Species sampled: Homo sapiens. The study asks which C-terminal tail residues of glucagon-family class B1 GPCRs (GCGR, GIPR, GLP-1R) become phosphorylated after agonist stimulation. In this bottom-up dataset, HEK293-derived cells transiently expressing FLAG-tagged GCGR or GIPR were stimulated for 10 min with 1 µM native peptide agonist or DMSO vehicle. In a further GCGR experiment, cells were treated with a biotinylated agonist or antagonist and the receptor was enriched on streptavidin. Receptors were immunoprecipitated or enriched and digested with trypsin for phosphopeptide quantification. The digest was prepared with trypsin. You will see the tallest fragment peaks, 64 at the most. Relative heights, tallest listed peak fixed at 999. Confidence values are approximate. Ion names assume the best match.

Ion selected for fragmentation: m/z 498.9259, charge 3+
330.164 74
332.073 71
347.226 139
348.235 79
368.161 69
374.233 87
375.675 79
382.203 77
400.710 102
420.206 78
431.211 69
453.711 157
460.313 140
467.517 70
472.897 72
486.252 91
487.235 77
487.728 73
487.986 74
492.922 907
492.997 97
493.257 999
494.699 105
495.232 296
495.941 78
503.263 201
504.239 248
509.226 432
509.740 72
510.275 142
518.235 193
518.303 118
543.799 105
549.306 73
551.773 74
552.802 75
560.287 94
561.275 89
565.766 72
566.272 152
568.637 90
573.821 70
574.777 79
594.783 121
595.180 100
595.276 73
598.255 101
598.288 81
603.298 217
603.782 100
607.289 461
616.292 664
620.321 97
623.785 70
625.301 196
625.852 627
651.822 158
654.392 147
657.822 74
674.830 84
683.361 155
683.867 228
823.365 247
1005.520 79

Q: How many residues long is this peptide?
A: It contains 13 residues.

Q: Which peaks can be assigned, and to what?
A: 493.257 precursor-NH3+++, 492.922 precursor-H2O+++, 616.292 b11-H2O++, 625.852 y11++, 509.226 b9-H2O++, 823.365 b8-H2O+, 683.867 y12++ M+1, 625.301 b11++, 518.235 b9++, 683.361 y12++, 566.272 b10-NH3++, 654.392 y5+, 460.313 y4+, 347.226 y3+, 518.303 y9++, 598.255 b5-H2O+, 674.830 b12++, 574.777 b10++, 565.766 b10-H2O++, 573.821 y10-NH3++

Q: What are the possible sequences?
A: EDSQRPGAH[Carbamidomethyl]LTVK, 90%

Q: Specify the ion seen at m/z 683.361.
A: Ion y12++ is the peak at m/z 683.361: the last 12 residues (DSQRPGAHLTVK), charge 2+.

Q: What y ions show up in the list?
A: y3, y4, y5, y9, y11 and y12.

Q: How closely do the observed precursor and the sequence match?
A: We calculate m/z 498.9268, so the error is -1.9 ppm.